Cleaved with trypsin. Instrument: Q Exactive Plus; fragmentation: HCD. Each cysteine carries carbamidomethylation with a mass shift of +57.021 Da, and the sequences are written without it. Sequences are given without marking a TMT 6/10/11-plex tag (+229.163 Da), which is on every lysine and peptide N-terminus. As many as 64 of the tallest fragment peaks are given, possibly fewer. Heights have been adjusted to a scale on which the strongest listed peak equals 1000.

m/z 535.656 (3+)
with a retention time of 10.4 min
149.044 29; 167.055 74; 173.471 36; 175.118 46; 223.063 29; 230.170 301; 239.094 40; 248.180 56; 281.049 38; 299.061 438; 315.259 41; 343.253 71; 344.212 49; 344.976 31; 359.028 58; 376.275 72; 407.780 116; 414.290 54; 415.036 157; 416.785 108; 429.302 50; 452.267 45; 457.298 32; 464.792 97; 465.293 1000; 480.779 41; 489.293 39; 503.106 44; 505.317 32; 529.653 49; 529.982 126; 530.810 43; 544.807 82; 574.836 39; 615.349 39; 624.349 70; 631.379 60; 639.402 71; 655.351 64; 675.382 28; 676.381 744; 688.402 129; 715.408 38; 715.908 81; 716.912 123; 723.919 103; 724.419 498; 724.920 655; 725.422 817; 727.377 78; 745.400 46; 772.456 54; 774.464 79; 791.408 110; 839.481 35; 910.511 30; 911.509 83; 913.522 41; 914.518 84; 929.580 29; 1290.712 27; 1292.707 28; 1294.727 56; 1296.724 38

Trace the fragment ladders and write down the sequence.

The precursor, m/z 535.656 with charge state 3+, has neutral mass 1603.946 Da.

y series, reading in from the C-terminus, initial value water plus a proton (19.018):
y1 376.275: +357.257 = K(+229.16)
y2 505.317: +129.042 = E
y4 676.381: +171.064 = a gap (could be G + N, in either order)
y5 791.408: +115.027 = a gap consistent with D
MH+ minus the last y ion: 813.55 = an open gap

Start at 1.007 (a proton) and follow the b series from the N-terminus:
b1 344.212: +343.205 = N with the terminal +229.16
b2 457.298: +113.086 = L/I
b4 929.580: +472.282 = a gap (could be D + K(+229.16), in either order)

b 457.298 plus y 791.408 differs from the neutral mass plus two protons by 357.25 = K(+229.16)

Reading, N- to C-terminus: NLK[gap 115.027][gap 171.064]EK (unresolved stretches are given as masses). Any L could be I.

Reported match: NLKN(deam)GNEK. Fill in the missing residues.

The gap of 115.027 is N(deam), calculated 115.027.
The gap of 171.064 is GN, calculated 171.064.
Peptide mass: 1603.950 Da (calculated).

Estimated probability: 0.99
Peak assignments: 376.28: y1; 505.32: y2; 676.38: y4; 791.41: y5; 574.84: y6++; 631.38: y7++; 344.21: b1; 457.30: b2; 407.78: b3++; 929.58: b4; 465.29: b4++; 615.35: b7++; 429.30: a2; 529.65: precursor-H2O+++; 529.98: precursor-NH3+++; 230.17: intact tag